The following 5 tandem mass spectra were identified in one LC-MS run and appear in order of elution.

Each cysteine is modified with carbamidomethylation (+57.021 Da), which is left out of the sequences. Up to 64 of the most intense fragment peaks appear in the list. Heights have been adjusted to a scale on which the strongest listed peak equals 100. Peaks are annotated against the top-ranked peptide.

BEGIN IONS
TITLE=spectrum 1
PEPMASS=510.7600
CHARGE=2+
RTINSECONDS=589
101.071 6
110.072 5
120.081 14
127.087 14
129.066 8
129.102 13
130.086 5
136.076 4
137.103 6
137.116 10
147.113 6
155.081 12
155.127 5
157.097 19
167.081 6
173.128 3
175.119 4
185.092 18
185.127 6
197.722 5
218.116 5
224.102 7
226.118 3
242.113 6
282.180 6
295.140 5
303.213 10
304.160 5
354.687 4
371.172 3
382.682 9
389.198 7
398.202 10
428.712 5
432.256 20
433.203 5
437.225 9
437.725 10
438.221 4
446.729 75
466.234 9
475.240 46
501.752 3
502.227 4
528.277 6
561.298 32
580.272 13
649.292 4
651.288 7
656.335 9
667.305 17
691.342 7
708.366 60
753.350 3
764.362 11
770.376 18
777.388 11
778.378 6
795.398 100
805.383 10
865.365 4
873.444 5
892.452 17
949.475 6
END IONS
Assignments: 147.113 [y1], 303.213 [y2], 432.256 [y3], 561.298 [y4], 708.366 [y5], 354.687 [y5²⁺], 795.398 [y6], 398.202 [y6²⁺], 892.452 [y7], 446.729 [y7²⁺], 949.475 [y8], 475.240 [y8²⁺], 129.066 [b2], 226.118 [b3], 129.102 [y1-H2O], 130.086 [y1-NH3], 691.342 [y5-NH3], 777.388 [y6-H2O], 778.378 [y6-NH3], 389.198 [y6-H2O²⁺], 437.725 [y7-H2O²⁺], 466.234 [y8-H2O²⁺], 295.140 [b4-H2O], 101.071 [a2], 501.752 [precursor-H2O²⁺], 127.087 [internal GP-CO], 155.081 [internal GP], 157.097 [internal PS-CO], 167.081 [internal PS-H2O], 185.092 [internal PS], 224.102 [internal GPS-H2O], 242.113 [internal GPS], 120.081 [imm. F]
Possible identities: {"AGPSFEERK": 0.99}
Theoretical neutral mass: 1019.5036 Da
Protein match: Probable ATP-dependent RNA helicase DDX27 (DDX27, Q96GQ7)

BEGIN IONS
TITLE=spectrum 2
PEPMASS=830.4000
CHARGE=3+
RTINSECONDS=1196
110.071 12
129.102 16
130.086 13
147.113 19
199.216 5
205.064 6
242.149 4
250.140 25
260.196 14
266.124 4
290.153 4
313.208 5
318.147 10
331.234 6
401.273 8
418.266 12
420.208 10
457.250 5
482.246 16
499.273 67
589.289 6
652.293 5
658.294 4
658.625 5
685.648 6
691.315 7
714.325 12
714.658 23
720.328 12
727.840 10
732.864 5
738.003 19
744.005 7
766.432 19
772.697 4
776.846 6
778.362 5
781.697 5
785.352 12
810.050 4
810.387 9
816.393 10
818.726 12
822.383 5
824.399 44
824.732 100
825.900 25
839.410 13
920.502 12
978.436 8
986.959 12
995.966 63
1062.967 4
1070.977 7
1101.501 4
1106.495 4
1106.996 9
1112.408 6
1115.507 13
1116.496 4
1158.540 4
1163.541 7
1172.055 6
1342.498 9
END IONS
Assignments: 147.113 [y1], 260.196 [y2], 331.234 [y3], 418.266 [y4], 920.502 [y10], 732.864 [y15²⁺], 825.900 [y17²⁺], 995.966 [y21²⁺], 313.208 [b2], 499.273 [b4], 250.140 [b4²⁺], 839.410 [b8], 420.208 [b8²⁺], 727.840 [b14²⁺], 785.352 [b15²⁺], 1115.507 [b23²⁺], 1172.055 [b24²⁺], 129.102 [y1-H2O], 130.086 [y1-NH3], 986.959 [y21-H2O²⁺], 1158.540 [y24-NH3²⁺], 482.246 [b4-NH3], 290.153 [b5-NH3²⁺], 822.383 [b8-NH3], 776.846 [b15-NH3²⁺], 1070.977 [b22-H2O²⁺], 1106.495 [b23-H2O²⁺], 1106.996 [b23-NH3²⁺], 1163.541 [b24-NH3²⁺], 824.399 [precursor-H2O³⁺], 824.732 [precursor-NH3³⁺]
Possible identities: {"RRADPGADGEASRDDGATSSVSALK": 0.90}
Theoretical neutral mass: 2488.1902 Da
Protein match: DNA polymerase epsilon catalytic subunit A (POLE, Q07864)

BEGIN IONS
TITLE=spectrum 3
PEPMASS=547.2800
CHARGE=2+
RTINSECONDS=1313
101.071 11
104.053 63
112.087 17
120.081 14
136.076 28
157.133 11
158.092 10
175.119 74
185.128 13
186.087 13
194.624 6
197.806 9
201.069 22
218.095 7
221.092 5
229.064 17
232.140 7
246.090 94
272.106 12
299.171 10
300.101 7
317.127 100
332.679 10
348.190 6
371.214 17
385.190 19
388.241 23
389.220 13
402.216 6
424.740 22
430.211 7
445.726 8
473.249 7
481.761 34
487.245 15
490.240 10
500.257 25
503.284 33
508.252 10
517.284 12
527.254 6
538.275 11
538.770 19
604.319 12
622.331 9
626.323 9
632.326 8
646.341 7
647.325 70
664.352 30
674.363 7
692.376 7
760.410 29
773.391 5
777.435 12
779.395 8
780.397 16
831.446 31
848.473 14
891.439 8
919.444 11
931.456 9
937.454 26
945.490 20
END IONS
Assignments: 175.119 [y1], 388.241 [y3], 517.284 [y4], 664.352 [y5], 332.679 [y5²⁺], 777.435 [y6], 389.220 [y6²⁺], 848.473 [y7], 424.740 [y7²⁺], 481.761 [y8²⁺], 246.090 [b2], 317.127 [b3], 430.211 [b4], 919.444 [b8], 158.092 [y1-NH3], 371.214 [y3-NH3], 500.257 [y4-NH3], 646.341 [y5-H2O], 647.325 [y5-NH3], 760.410 [y6-NH3], 831.446 [y7-NH3], 945.490 [y8-NH3], 473.249 [y8-NH3²⁺], 229.064 [b2-NH3], 300.101 [b3-NH3], 218.095 [a2], 402.216 [a4], 538.275 [precursor-H2O²⁺], 538.770 [precursor-NH3²⁺], 157.133 [internal AL-CO], 185.128 [internal AL], 186.087 [internal NA], 299.171 [internal NAL], 490.240 [internal FEGR], 104.053 [imm. M], 112.087 [imm. R-NH3], 120.081 [imm. F]
Possible identities: {"MNALFEGRR": 0.99}
Theoretical neutral mass: 1092.5498 Da
Protein match: Pinin (PNN, Q9H307)

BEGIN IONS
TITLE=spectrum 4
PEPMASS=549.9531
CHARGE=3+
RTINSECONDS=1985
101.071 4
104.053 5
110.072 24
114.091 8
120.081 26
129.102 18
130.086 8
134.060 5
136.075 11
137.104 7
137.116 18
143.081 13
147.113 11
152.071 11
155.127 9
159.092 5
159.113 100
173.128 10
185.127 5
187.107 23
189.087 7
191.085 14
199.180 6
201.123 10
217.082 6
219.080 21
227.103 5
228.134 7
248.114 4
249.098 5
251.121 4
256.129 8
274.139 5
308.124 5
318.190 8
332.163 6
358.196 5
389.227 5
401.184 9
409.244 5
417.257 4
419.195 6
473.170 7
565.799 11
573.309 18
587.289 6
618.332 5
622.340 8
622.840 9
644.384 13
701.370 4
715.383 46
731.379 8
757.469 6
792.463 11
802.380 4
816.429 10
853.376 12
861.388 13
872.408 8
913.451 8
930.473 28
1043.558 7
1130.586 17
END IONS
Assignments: 147.113 [y1], 417.257 [y3], 618.332 [y5], 715.383 [y6], 358.196 [y6²⁺], 816.429 [y7], 930.473 [y8], 1043.558 [y9], 1130.586 [y10], 565.799 [y10²⁺], 622.340 [y11²⁺], 731.379 [y13²⁺], 187.107 [b2], 274.139 [b3], 129.102 [y1-H2O], 130.086 [y1-NH3], 913.451 [y8-NH3], 256.129 [b3-H2O], 587.289 [b6-H2O], 159.113 [a2], 173.128 [internal LS-CO], 191.085 [internal SM-CO], 201.123 [internal LS], 219.080 [internal SM], 228.134 [internal LN], 332.163 [internal SML], 419.195 [internal SMLS], 104.053 [imm. M], 622.840 [y11²⁺ M+1]
Possible identities: {"SVSMLSLNTPNSNRK": 0.99}
Theoretical neutral mass: 1646.8410 Da
Protein match: Protein ECT2 (ECT2, Q9H8V3)

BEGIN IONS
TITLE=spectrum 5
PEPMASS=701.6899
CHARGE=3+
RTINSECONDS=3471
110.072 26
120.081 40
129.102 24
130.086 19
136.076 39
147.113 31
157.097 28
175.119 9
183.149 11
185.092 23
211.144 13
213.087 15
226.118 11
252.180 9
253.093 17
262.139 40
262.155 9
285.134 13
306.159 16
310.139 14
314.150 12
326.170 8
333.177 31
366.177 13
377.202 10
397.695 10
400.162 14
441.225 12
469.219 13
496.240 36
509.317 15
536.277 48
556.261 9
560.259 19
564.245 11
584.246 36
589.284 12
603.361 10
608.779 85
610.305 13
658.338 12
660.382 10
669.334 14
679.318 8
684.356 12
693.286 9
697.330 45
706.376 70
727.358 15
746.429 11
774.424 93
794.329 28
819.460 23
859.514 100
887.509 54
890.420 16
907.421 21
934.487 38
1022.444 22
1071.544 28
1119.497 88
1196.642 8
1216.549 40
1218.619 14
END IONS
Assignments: 175.119 [y1], 306.159 [y2], 564.245 [y4], 693.286 [y5], 794.329 [y6], 907.421 [y7], 1022.444 [y8], 1119.497 [y9], 1216.549 [y10], 608.779 [y10²⁺], 603.361 [b5], 660.382 [b6], 774.424 [b7], 887.509 [b8], 1196.642 [b11], 746.429 [a7], 859.514 [a8], 310.139 [internal PPD], 326.170 [internal PDI], 556.261 [internal PDITE], 120.081 [imm. F]
Possible identities: {"SRLFVGNLPPDITEEEMR": 0.99}
Theoretical neutral mass: 2102.0466 Da
Protein match: Non-POU domain-containing octamer-binding protein (NONO, Q15233)

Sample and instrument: This one is from Homo sapiens. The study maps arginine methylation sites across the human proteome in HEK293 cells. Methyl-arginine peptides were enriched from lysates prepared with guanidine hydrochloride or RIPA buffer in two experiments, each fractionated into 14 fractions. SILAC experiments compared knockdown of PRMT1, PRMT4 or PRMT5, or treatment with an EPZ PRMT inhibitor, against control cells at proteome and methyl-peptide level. Peptides were produced with trypsin as the protease. Fragmentation by HCD.